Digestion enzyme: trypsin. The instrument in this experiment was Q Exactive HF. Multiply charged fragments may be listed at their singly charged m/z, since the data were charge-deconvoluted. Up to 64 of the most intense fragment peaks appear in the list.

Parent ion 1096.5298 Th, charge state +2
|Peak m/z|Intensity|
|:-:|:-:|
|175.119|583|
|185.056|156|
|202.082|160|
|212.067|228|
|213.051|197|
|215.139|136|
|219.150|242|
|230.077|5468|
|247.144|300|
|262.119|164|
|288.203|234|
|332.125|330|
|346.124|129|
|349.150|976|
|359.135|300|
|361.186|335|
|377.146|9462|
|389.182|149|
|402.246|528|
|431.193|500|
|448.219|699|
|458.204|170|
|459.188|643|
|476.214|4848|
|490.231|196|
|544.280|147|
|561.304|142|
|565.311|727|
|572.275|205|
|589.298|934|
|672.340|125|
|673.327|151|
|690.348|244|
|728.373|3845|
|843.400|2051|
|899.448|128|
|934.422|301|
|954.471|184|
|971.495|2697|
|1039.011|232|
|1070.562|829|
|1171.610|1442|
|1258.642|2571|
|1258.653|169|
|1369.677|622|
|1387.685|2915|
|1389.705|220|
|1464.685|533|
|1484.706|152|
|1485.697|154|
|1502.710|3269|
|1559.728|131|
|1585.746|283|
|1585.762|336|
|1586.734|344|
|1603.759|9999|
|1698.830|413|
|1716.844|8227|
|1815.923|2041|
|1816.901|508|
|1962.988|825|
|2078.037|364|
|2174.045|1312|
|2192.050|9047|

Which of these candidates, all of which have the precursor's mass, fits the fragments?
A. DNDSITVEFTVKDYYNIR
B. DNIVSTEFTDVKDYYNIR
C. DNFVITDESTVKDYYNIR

The answer is C, DNFVITDESTVKDYYNIR. b and y ion matches: 13 for A, 12 for B and 24 for C.

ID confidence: 0.99
Peaks accounted for:
ion	m/z
y13	1603.759
b3	377.146
p	2192.050
y14	1716.844
b2	230.077
b4	476.214
y5	728.373
y12	1502.710
y11	1387.685
y7	971.495
y10	1258.642
y6	843.400
y15	1815.923
y9	1171.610
a3	349.150
b5	589.298
y8	1070.562
y16	1962.988
y4	565.311
a4	448.219
b4-17	459.188
y11-18	1369.677
y1	175.119
b13	1464.685
y3	402.246
y14-18	1698.830
y13-17	1586.734
internal-NFV	361.186
b8	934.422
b3-18	359.135
internal-FV	247.144
y13-18	1585.746
b6	690.348
internal-FV-28	219.150
y2	288.203
y17^2	1039.011
b2-18	212.067
b5-17	572.275
b2-17	213.051
y7-17	954.471
b4-18	458.204
internal-NF	262.119
a2	202.082
y12-17	1485.697
y12-18	1484.706
a5	561.304
internal-IT	215.139
internal-TDE	346.124
y15-18^2	899.448
b6-18	672.340